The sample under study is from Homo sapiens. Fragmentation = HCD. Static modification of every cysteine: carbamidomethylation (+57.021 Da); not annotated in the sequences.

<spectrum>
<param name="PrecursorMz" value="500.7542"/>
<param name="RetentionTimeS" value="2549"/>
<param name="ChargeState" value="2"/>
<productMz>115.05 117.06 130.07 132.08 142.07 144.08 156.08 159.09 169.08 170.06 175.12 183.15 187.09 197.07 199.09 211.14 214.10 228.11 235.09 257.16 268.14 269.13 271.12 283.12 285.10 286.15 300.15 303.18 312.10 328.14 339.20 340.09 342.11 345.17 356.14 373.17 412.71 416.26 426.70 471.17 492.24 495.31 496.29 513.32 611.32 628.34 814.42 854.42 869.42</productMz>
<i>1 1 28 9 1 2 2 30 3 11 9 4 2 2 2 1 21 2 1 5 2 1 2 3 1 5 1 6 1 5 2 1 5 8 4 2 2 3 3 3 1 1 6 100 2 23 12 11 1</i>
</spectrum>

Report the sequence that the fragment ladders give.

The precursor m/z of 500.7542 at charge 2+ translates to a neutral mass of 999.494 Da.

We read the y series from the C-terminus, starting from water plus a proton (19.018):
y1 175.12: +156.10 = R
y2 303.18: +128.06 = Q
y3 416.26: +113.08 = L/I
y4 513.32: +97.06 = P
y5 628.34: +115.02 = D
y6 814.42: +186.08 = W
How far from the last y ion to MH+? 186.08 = W

The spectrum is assigned to WWDPIQR, calculated mass 999.493 Da. Note that the steps do not separate L from I.

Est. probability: 99%
Matched peaks: 513.32 y4, 159.09 immonium W, 628.34 y5, 814.42 y6, 175.12 y1, 345.17 a2, 496.29 y4-NH3, 303.18 y2, 286.15 y2-NH3, 257.16 y4++, 183.15 internal PI-CO, 416.26 y3, 373.17 b2, 339.20 internal PIQ, 611.32 y5-NH3, 495.31 y4-H2O, 211.14 internal PI, 492.24 precursor-NH3++